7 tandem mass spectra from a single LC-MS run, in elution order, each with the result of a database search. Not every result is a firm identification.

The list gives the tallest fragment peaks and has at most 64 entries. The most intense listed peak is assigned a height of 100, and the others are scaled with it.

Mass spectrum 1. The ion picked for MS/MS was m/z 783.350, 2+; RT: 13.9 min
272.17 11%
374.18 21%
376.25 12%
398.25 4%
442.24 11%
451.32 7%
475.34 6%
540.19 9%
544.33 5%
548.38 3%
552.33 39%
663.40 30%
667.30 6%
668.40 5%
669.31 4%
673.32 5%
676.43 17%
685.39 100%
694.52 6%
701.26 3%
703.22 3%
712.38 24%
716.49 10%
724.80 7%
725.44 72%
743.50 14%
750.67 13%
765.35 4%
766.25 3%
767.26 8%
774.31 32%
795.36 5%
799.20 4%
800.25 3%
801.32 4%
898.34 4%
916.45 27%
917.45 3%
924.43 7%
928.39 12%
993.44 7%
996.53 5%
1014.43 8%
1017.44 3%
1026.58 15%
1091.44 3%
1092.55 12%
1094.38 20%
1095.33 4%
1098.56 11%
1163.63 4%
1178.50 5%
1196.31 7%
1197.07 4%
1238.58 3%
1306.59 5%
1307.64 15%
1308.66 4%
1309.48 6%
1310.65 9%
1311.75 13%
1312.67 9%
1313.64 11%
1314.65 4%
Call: (tmtpro)-S(ph)PVVSGDTS(ph)PR 95%; else (tmtpro)-S(ph)PVVSGDT(ph)SPR 5%
Chemical formula: C53[13C]7H103N15[15N]2O27P2
Monoisotopic mass: 1564.6860 Da
Fragment annotation, taking the likeliest candidate: 272.17 y(2); 540.19 y(4); 712.38 y(6); 799.20 y(7); 898.34 y(8); 1094.38 y(10); 767.26 b(4); 1026.58 b(7); 442.24 y(4)-H3PO4; 701.26 y(7)-H3PO4; 996.53 y(10)-H3PO4; 928.39 b(7)-H3PO4; 774.31 parent-H2O++; 1095.33 y(10) isotope

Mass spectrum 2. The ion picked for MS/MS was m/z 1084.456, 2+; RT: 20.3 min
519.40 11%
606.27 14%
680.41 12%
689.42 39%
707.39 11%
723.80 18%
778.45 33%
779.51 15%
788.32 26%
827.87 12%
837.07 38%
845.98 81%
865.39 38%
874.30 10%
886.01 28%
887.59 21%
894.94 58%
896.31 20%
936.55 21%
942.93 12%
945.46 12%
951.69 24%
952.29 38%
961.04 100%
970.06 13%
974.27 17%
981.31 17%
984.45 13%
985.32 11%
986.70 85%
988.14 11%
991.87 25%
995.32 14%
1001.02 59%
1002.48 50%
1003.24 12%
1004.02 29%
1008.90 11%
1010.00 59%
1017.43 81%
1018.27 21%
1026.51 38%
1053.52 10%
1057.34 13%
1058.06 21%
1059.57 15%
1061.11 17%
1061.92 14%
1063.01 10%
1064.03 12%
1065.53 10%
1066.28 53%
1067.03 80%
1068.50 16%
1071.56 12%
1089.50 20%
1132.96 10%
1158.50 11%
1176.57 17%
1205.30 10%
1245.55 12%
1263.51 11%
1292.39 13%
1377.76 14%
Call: (tmtpro)-TLSTASHSSS(ph)NSEDTEM 55%; else (tmtpro)-TLSTASHSSSNS(ph)EDTEM 35%
Fragment annotation, taking the likeliest candidate: 519.40 b(2); 606.27 b(3); 707.39 b(4); 778.45 b(5); 865.39 b(6); 1002.48 b(7); 1089.50 b(8); 1176.57 b(9); 894.94 b(14)++; 1010.00 b(16)++; 981.31 y(9)-H3PO4; 1205.30 y(11)-H3PO4; 1292.39 y(12)-H3PO4; 689.42 b(4)-H2O; 984.45 b(7)-H2O; 1071.56 b(8)-H2O; 1158.50 b(9)-H2O; 1245.55 b(10)-H3PO4; 680.41 b(11)-H3PO4++; 845.98 b(14)-H3PO4++; 961.04 b(16)-H3PO4++; 779.51 b(5) isotope

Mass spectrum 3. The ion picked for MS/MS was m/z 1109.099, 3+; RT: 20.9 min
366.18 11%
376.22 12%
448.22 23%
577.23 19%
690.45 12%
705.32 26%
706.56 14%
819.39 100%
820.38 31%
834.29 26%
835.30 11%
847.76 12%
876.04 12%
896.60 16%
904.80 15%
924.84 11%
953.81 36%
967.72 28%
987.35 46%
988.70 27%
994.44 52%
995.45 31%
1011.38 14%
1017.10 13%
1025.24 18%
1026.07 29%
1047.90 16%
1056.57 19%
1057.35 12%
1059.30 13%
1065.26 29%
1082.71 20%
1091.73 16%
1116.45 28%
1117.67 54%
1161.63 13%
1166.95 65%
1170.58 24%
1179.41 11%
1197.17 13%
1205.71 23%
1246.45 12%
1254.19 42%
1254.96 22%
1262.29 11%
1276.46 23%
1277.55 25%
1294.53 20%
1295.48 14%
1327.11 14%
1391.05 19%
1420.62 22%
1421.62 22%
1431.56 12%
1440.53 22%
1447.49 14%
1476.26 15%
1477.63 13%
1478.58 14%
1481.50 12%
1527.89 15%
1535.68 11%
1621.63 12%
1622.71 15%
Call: (tmtpro)-AGPC(cam)EPAEC(cam)GSGGSGS(ph)GEDNAC(cam)EQELC(cam)R 80%; else (tmtpro)-AGPC(cam)EPAEC(cam)GSGGS(ph)GSGEDNAC(cam)EQELC(cam)R 20%
Fragment annotation, taking the likeliest candidate: 448.22 y(3); 577.23 y(4); 705.32 y(5); 834.29 y(6); 994.44 y(7); 1179.41 y(9); 1294.53 y(10); 896.60 y(15)++; 924.84 y(16)++; 953.81 y(17)++; 1205.71 y(22)++; 1254.19 y(23)++; 376.22 b(1); 690.45 b(4); 819.39 b(5); 987.35 b(7); 1116.45 b(8); 1420.62 b(11); 1477.63 b(12); 1621.63 b(14); 1246.45 b(22)++; 876.04 y(16)-H3PO4++; 1056.57 y(20)-H3PO4++; 1117.67 b(21)-H3PO4++; 1262.29 b(23)-H3PO4++; 1025.24 y(19)++ or b(19)-H3PO4++; 1276.46 b(9) or y(10)-H2O; 1447.49 y(26)++ or b(26)-H3PO4++; 820.38 b(5) isotope; 835.30 y(6) isotope; 995.45 y(7) isotope; 1295.48 y(10) isotope; 1421.62 b(11) isotope; 1478.58 b(12) isotope

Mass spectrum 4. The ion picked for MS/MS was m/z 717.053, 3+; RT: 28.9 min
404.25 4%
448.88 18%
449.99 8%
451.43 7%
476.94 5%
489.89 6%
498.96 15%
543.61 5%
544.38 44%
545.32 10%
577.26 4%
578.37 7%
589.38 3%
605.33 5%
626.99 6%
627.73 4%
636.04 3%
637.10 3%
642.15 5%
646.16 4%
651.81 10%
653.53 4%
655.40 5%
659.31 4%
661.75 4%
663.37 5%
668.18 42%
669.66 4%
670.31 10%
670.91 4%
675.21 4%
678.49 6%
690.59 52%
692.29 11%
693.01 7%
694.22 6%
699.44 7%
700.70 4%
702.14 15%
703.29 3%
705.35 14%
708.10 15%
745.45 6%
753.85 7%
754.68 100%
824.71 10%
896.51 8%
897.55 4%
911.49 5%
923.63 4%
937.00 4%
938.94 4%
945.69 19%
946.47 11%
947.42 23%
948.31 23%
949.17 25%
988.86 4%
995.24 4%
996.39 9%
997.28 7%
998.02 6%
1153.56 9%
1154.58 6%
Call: (tmtpro)-VGT(ph)PTRPC(cam)PPPPGK(tmtpro) 98%
Chemical formula: C80[13C]14H156N21[15N]4O27PS
Monoisotopic mass: 2148.1412 Da
Fragment annotation: 605.33 y(3); 702.14 y(4); 896.51 y(6); 448.88 y(6)++; 1153.56 y(8); 655.40 y(9)++; 754.68 y(11)++; 404.25 b(1); 642.15 b(3); 996.39 b(6); 498.96 b(6)++; 824.71 y(13)-H3PO4++; 544.38 b(3)-H3PO4; 578.37 b(8)-H3PO4++; 626.99 b(9)-H3PO4++; 675.21 b(10)-H3PO4++; 545.32 b(3)-H3PO4 isotope; 703.29 y(4) isotope; 897.55 y(6) isotope; 997.28 b(6) isotope; 1154.58 y(8) isotope

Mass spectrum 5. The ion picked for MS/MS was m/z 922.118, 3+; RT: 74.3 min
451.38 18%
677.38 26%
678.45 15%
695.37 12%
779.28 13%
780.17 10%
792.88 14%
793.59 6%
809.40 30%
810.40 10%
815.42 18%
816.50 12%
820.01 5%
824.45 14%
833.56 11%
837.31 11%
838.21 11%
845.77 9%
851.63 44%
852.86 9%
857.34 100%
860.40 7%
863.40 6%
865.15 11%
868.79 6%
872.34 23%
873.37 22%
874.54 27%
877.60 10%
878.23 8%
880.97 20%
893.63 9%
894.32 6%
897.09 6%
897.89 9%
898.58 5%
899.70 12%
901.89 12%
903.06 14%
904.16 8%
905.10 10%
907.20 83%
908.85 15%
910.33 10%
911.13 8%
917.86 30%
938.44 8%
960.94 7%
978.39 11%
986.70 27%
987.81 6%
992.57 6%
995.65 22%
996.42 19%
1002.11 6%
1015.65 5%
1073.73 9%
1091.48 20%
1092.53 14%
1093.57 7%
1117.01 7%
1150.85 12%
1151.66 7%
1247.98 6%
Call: (tmtpro)-ISEASWLPEEHYSSS(ph)PEK(tmtpro) 50%; else (tmtpro)-ISEASWLPEEHYS(ph)SSPEK(tmtpro) 20%; else (tmtpro)-ISEASWLPEEHY(ph)SSSPEK(tmtpro) 10%; else anything else 20%
Fragment annotation, taking the likeliest candidate: 451.38 y(1); 677.38 y(3); 837.31 y(11)++; 894.32 y(12)++; 1091.48 b(7); 792.88 b(11)++; 917.86 b(13)++; 960.94 b(14)++; 833.56 y(5)-H3PO4; 865.15 b(12)-H2O++; 995.65 b(15)-H3PO4++; 1092.53 b(7) isotope

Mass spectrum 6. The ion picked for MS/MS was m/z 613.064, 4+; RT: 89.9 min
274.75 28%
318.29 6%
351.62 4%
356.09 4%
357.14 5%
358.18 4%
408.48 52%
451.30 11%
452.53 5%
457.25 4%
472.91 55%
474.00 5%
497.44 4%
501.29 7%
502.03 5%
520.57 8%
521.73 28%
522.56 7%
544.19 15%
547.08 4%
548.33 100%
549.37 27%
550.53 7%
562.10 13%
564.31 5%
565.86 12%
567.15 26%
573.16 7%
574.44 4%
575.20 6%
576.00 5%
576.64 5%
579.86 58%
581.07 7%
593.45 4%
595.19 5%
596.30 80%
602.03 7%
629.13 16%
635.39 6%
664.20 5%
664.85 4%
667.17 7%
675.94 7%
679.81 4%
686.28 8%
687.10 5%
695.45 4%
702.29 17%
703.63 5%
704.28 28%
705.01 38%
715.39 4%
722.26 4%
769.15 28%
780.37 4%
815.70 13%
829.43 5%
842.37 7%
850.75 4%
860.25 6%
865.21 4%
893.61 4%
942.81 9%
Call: (tmtpro)-AS(ph)LGSLEGEVEAEASSPK(tmtpro) 55%; else (tmtpro)-ASLGS(ph)LEGEVEAEASSPK(tmtpro) 40%
Fragment annotation, taking the likeliest candidate: 451.30 y(1); 548.33 y(2); 274.75 y(2)++; 635.39 y(3); 562.10 y(8)++; 675.94 y(10)++; 769.15 y(12)++; 521.73 b(7)++; 702.29 b(5)-H3PO4; 565.86 b(9)-H3PO4++; 715.39 b(12)-H3PO4++; 815.70 b(14)-H3PO4++; 704.28 y(11)++ or y(4)-H2O; 549.37 y(2) isotope

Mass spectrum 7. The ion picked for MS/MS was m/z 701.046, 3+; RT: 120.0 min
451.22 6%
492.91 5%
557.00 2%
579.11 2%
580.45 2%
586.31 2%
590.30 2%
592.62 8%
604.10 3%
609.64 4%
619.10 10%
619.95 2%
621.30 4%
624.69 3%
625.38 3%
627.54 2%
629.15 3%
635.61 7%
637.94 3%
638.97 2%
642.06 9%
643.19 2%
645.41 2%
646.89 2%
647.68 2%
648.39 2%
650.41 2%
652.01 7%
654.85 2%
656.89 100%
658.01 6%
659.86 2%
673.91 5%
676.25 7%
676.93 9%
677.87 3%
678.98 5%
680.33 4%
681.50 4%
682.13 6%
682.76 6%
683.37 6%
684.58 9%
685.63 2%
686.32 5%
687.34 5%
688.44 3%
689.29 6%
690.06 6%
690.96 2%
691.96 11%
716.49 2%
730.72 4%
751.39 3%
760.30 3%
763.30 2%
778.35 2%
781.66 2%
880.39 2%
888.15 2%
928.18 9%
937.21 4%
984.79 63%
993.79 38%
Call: (tmtpro)-IQDPLLQAVT(ph)PNPTLP 55%; else anything else 45%
Fragment annotation: 642.06 b(9)++; 993.79 b(15)++; 928.18 b(14)-H2O++; 984.79 b(6) or b(15)-H2O++

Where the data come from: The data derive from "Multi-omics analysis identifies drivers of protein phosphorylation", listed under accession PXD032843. Derived from Mus musculus. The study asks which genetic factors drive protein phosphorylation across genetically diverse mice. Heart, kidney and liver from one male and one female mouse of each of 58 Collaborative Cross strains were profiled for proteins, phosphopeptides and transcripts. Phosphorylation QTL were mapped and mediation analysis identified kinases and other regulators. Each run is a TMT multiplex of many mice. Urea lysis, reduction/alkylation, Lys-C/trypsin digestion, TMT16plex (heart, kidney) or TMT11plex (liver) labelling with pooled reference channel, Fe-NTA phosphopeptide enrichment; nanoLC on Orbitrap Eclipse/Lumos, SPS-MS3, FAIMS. The sample: strain: Collaborative Cross strains (mixed in multiplex); material: kidney; treatment: fasted 6 hours; extract: Fe-NTA phosphopeptide enrichment; multiplexed samples: male and female mice of 58 Collaborative Cross strains plus pooled reference. Enzyme: trypsin. Precursors were fragmented using CID. Fragment tolerance: 0.5 m/z.